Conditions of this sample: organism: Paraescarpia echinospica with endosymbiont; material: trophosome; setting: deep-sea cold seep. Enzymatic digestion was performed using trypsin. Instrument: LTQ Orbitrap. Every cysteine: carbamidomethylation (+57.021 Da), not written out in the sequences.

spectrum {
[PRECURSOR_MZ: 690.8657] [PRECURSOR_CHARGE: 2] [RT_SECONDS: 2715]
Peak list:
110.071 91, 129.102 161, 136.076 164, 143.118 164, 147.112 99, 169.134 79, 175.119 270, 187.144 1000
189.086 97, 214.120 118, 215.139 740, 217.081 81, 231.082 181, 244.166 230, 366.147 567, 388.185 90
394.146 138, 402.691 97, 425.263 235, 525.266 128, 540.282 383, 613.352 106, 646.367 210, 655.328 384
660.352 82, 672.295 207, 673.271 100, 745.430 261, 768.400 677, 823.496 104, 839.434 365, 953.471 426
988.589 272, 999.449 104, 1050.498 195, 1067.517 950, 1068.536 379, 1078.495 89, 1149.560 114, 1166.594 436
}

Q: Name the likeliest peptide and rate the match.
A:
- TLVNNALDDLHR, probability 0.99

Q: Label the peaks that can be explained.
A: 187.144 a2 | 1067.517 y9 | 215.139 b2 | 768.400 y6 | 1166.594 y10 | 953.471 y8 | 655.328 y5 | 540.282 y4 | 839.434 y7 | 175.119 y1 | 425.263 y3 | 1050.498 y9-NH3 | 525.266 b5-NH3 | 214.120 internal-VN | 1149.560 y10-NH3 | 110.071 imm. H

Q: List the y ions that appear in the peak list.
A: y1, y3, y4, y5, y6, y7, y8, y9 and y10.

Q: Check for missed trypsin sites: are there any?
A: It has none.

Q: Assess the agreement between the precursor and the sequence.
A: The error is +0.8 ppm relative to the theoretical m/z of 690.8651.